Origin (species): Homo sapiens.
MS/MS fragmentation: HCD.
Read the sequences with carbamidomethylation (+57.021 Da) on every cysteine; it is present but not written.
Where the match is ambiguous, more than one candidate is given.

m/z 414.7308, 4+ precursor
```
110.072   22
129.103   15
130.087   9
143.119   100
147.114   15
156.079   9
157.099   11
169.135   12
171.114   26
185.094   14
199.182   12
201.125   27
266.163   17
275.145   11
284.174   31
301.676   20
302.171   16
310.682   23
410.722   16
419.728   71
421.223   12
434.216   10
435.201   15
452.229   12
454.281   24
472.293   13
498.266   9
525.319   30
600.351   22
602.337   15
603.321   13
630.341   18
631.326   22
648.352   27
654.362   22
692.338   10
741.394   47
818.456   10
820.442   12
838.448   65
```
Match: AVQVHSPVPSEAGIHK (0.99)
Monoisotopic mass: 1654.8791 Da
Cleavages seen: 8 of 15
Peak identities:
```
110.072   22 [imm. H]
129.103   15 [y1-H2O]
130.087   9 [y1-NH3]
143.119   100 [a2]
147.114   15 [y1]
156.079   9 [?]
157.099   11 [int. SP-CO]
169.135   12 [?]
171.114   26 [b2]
185.094   14 [int. SP]
199.182   12 [?]
201.125   27 [?]
266.163   17 [y2-H2O]
275.145   11 [?]
284.174   31 [y2]
301.676   20 [?]
302.171   16 [?]
310.682   23 [?]
410.722   16 [y8-H2O²⁺]
419.728   71 [y8²⁺]
421.223   12 [int. VHSP]
434.216   10 [?]
435.201   15 [?]
452.229   12 [int. QVHS]
454.281   24 [y4]
472.293   13 [?]
498.266   9 [?]
525.319   30 [y5]
600.351   22 [?]
602.337   15 [?]
603.321   13 [?]
630.341   18 [?]
631.326   22 [?]
648.352   27 [?]
654.362   22 [y6]
692.338   10 [?]
741.394   47 [y7]
818.456   10 [b8]
820.442   12 [y8-H2O]
838.448   65 [y8]
```